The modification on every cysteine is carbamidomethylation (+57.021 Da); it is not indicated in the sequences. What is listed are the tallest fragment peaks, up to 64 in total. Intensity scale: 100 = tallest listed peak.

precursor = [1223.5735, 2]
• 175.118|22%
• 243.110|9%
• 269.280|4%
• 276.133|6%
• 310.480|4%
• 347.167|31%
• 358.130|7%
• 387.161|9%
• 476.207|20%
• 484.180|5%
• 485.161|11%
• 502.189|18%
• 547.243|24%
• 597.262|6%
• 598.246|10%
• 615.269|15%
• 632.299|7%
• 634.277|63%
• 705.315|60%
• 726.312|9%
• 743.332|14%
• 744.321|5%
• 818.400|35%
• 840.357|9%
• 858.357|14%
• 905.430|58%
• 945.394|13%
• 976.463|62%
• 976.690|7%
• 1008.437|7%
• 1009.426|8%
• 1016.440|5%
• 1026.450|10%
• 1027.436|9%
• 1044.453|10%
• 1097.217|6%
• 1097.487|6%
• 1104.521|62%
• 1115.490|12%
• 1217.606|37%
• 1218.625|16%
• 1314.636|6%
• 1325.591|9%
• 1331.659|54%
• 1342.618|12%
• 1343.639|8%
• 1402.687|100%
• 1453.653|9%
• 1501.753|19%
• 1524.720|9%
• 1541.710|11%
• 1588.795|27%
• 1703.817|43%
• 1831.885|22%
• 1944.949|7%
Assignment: GSNQDLQDSVANLQASLASAEGDR
Probability: 99%
Not ruled out: none found
Molecular formula: C97H160N32O42; Theoretical neutral mass: 2445.1368 Da; Matched intensity: 91%; Bond coverage: 19 of 23; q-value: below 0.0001; Stretches of unproven order: G1-Q4, G22-D23
Identified fragments:
• 175.118|22% "y1"
• 243.110|9% "int NQ"
• 269.280|4% "?"
• 276.133|6% "?"
• 310.480|4% "?"
• 347.167|31% "y3"
• 358.130|7% "?"
• 387.161|9% "b4"
• 476.207|20% "y4"
• 484.180|5% "b5-H2O"
• 485.161|11% "b5-NH3"
• 502.189|18% "b5"
• 547.243|24% "y5"
• 597.262|6% "b6-H2O"
• 598.246|10% "b6-NH3"
• 615.269|15% "b6"
• 632.299|7% "?"
• 634.277|63% "y6"
• 705.315|60% "y7"
• 726.312|9% "b7-NH3"
• 743.332|14% "b7"
• 744.321|5% "?"
• 818.400|35% "y8"
• 840.357|9% "b8-H2O"
• 858.357|14% "b8"
• 905.430|58% "y9"
• 945.394|13% "b9"
• 976.463|62% "y10"
• 976.690|7% "?"
• 1008.437|7% "?"
• 1009.426|8% "?"
• 1016.440|5% "?"
• 1026.450|10% "b10-H2O"
• 1027.436|9% "b10-NH3"
• 1044.453|10% "b10"
• 1097.217|6% "?"
• 1097.487|6% "b11-H2O"
• 1104.521|62% "y11"
• 1115.490|12% "b11"
• 1217.606|37% "y12"
• 1218.625|16% "?"
• 1314.636|6% "y13-NH3"
• 1325.591|9% "b13-NH3"
• 1331.659|54% "y13"
• 1342.618|12% "b13"
• 1343.639|8% "?"
• 1402.687|100% "y14"
• 1453.653|9% "b14-NH3"
• 1501.753|19% "y15"
• 1524.720|9% "?"
• 1541.710|11% "b15"
• 1588.795|27% "y16"
• 1703.817|43% "y17"
• 1831.885|22% "y18"
• 1944.949|7% "y19"

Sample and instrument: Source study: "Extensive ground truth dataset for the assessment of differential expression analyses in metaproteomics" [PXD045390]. The enzyme used for digestion was trypsin. MS2 spectra: HCD, acquired on Orbitrap Exploris 480.